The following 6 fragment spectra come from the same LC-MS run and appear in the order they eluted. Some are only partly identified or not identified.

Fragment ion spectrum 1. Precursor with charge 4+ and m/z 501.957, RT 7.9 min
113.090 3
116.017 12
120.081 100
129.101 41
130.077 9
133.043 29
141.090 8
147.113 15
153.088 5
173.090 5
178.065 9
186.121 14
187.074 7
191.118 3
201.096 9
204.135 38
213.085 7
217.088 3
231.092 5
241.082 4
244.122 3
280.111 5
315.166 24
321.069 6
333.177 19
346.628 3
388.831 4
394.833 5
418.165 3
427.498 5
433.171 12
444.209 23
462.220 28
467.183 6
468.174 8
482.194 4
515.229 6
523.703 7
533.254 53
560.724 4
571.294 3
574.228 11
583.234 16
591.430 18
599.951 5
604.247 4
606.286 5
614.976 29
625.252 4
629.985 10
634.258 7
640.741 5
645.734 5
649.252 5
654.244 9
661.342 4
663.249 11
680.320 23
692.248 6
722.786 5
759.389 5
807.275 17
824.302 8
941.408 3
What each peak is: 147.113 (y1+) | 204.135 (y2+) | 333.177 (y3+) | 462.220 (y4+) | 533.254 (y5+) | 680.320 (y6+) | 941.408 (y8+) | 321.069 (b2+) | 692.248 (b5+) | 346.628 (b5++) | 807.275 (b6+) | 583.234 (b9++) | 663.249 (b10++) | 129.101 (y1-H2O+) | 315.166 (y3-H2O+) | 444.209 (y4-H2O+) | 280.111 (b4-H2O++) | 523.703 (b8-H2O++) | 574.228 (b9-H2O++) | 654.244 (b10-H2O++) | 133.043 (a1+) | 120.081 (imm. F)
First choice: C(cam)C(cam)K(cam)ADDKETC(cam)FAEEGK
Chance of being right: 50%
Alternative assignments: C(cam)C(cam)KAD(cam)DKETC(cam)FAEEGK, 10%; (cam)-C(cam)C(cam)KADDKETC(cam)FAEEGK, 10%; anything else, 30%

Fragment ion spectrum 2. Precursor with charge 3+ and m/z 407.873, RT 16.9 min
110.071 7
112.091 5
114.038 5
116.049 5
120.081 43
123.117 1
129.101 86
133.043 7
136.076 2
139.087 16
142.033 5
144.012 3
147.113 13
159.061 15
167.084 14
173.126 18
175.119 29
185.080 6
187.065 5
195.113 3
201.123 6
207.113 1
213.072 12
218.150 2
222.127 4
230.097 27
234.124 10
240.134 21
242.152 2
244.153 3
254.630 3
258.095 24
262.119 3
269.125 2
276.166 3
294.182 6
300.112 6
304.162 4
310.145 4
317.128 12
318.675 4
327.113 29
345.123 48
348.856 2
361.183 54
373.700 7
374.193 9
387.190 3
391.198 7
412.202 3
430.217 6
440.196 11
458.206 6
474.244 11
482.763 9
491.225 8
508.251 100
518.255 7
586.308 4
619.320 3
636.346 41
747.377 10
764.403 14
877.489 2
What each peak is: 175.119 (y1+) | 304.162 (y2+) | 361.183 (y3+) | 508.251 (y4+) | 254.630 (y4++) | 636.346 (y5+) | 318.675 (y5++) | 764.403 (y6+) | 877.489 (y7+) | 482.763 (y8++) | 345.123 (b3+) | 458.206 (b4+) | 491.225 (y4-NH3+) | 619.320 (y5-NH3+) | 747.377 (y6-NH3+) | 373.700 (y6-H2O++) | 374.193 (y6-NH3++) | 327.113 (b3-H2O+) | 440.196 (b4-H2O+) | 159.061 (a1+) | 230.097 (a2+) | 317.128 (a3+) | 201.123 (int. SL) | 242.152 (int. LQ) | 120.081 (imm. F) | 133.043 (imm. C(cam))
First choice: (+26)-C(cam)ASLQKFGER
Chance of being right: 45%
Alternative assignments: (+26)-C(cam)ASIQKFGER, 45%

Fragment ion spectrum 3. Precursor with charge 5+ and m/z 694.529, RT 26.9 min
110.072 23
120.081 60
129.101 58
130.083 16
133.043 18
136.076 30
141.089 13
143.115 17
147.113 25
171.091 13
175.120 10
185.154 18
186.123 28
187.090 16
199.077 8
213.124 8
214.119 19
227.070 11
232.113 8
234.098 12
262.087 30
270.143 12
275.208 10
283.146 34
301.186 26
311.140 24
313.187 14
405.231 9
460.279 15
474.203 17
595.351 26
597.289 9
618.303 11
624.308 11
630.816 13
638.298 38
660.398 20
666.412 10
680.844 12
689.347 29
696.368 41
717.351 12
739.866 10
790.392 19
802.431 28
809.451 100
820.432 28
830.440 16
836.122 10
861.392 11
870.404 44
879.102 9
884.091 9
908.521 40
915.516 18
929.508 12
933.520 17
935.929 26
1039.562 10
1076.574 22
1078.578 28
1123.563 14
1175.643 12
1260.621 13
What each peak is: 175.120 (y1+) | 460.279 (y4+) | 660.398 (y6+) | 820.432 (y7+) | 933.520 (y8+) | 879.102 (y22+++) | 262.087 (b2+) | 186.123 (y3-H2O++) | 802.431 (y7-H2O+) | 915.516 (y8-H2O+) | 110.072 (imm. H) | 120.081 (imm. F) | 133.043 (imm. C(cam))
First choice: TC(cam)VADESAENC(cam)DKSLHTLFGDK(cam)LC(cam)TVATLR
Chance of being right: 10%
Alternative assignments: TC(cam)VADESAENC(cam)DKSLH(cam)TLFGDKLC(cam)TVATLR, 10%; TC(cam)VADESAENC(cam)DK(cam)SLHTLFGDKLC(cam)TVATLR, 10%; anything else, 70%

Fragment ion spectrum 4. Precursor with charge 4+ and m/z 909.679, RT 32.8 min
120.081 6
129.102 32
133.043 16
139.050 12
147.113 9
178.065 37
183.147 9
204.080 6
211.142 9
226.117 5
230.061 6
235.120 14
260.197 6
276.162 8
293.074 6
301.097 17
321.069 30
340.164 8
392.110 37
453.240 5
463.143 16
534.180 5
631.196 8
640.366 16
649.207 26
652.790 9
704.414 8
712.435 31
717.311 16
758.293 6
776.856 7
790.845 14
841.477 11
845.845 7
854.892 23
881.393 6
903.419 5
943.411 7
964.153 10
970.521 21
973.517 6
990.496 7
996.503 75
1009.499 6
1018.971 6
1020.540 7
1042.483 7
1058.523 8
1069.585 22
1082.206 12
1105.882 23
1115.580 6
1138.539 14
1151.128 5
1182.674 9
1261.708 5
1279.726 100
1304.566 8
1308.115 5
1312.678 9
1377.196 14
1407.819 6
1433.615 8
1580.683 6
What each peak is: 147.113 (y1+) | 260.197 (y2+) | 712.435 (y6+) | 841.477 (y7+) | 970.521 (y8+) | 1069.585 (y9+) | 1182.674 (y10+) | 1279.726 (y11+) | 640.366 (y11++) | 1407.819 (y12+) | 704.414 (y12++) | 973.517 (y16++) | 1151.128 (y19++) | 1312.678 (y21++) | 1377.196 (y22++) | 964.153 (y23+++) | 996.503 (y24+++) | 1058.523 (y26+++) | 1082.206 (y27+++) | 1105.882 (y28+++) | 321.069 (b2+) | 463.143 (b4+) | 534.180 (b5+) | 649.207 (b6+) | 845.845 (b14++) | 129.102 (y1-H2O+) | 1261.708 (y11-H2O+) | 631.196 (b6-H2O+) | 133.043 (a1+) | 293.074 (a2+) | 183.147 (int. PL-CO) | 211.142 (int. PL) | 226.117 (int. PQ) | 235.120 (int. PH) | 340.164 (int. PQN) | 758.293 (int. PHEC(cam)YA) | 120.081 (imm. F)
First choice: C(cam)C(cam)AAADPHEC(cam)YAK(cam)VFDEFKPLVEEPQNLIK
Chance of being right: 70%
Alternative assignments: anything else, 30%

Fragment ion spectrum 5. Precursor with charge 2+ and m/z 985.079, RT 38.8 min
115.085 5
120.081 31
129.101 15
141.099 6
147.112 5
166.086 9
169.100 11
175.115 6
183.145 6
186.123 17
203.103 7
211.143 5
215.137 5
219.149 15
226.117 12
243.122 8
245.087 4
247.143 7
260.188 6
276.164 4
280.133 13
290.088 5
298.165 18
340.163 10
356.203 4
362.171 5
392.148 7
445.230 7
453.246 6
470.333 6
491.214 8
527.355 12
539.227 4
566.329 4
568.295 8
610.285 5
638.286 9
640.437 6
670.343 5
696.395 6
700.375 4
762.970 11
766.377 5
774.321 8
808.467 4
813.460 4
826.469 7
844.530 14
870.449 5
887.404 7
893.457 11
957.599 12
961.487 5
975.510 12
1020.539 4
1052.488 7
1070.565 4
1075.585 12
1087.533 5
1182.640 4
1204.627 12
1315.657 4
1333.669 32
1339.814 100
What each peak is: 147.112 (y1+) | 470.333 (y4+) | 527.355 (y5+) | 640.437 (y6+) | 844.530 (y8+) | 1339.814 (y12+) | 762.970 (y13++) | 203.103 (b2+) | 445.230 (b4+) | 826.469 (b7+) | 1182.640 (b10+) | 129.101 (y1-H2O+) | 120.081 (imm. F)
First choice: TTIEK(cam)PVWLGFLGPIIK
Chance of being right: 75%
Alternative assignments: anything else, 25%

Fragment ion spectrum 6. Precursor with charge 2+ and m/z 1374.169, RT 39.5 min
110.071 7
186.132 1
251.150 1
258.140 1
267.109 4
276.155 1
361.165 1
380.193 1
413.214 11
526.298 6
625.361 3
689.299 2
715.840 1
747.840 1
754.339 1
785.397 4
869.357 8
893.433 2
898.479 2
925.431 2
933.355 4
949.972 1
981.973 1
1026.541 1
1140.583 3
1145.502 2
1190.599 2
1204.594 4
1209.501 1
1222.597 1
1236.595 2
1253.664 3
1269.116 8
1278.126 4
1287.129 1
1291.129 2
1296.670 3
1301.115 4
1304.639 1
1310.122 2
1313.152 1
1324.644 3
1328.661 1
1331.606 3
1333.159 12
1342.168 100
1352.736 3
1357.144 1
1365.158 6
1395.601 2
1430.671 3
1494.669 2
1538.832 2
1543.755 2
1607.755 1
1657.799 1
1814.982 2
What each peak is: 276.155 (y2+) | 413.214 (y3+) | 526.298 (y4+) | 625.361 (y5+) | 785.397 (y6+) | 898.479 (y7+) | 1026.541 (y8+) | 1140.583 (y9+) | 1253.664 (y10+) | 1352.736 (y11+) | 1538.832 (y13+) | 1814.982 (y15+) | 361.165 (b2+) | 933.355 (b7+) | 1209.501 (b9+) | 1395.601 (b11+) | 1494.669 (b12+) | 747.840 (b12++) | 1607.755 (b13+) | 925.431 (b15++) | 981.973 (b16++) | 1236.595 (b20++) | 1301.115 (b21++) | 869.357 (b7-CH4SO+) | 1145.502 (b9-CH4SO+) | 1331.606 (b11-CH4SO+) | 1430.671 (b12-CH4SO+) | 1543.755 (b13-CH4SO+) | 1657.799 (b14-CH4SO+) | 186.132 (a1+) | 1342.168 (parent-CH4SO++) | 1365.158 (parent-H2O++) | 380.193 (int. LHE) | 110.071 (imm. H)
First choice: (cam)-RM(ox)PC(cam)AEDYLSVVLNQLC(cam)VLHEK
Chance of being right: 55%
Alternative assignments: RM(ox)PC(cam)AE(cam)DYLSVVLNQLC(cam)VLHEK, 5%; RM(ox)PC(cam)AED(cam)YLSVVLNQLC(cam)VLHEK, 5%; anything else, 35%

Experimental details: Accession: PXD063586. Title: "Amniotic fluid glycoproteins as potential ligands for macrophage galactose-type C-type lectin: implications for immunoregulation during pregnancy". The sample material stems from Homo sapiens. Proteolysis: trypsin. Spectrometer: Orbitrap Exploris 480.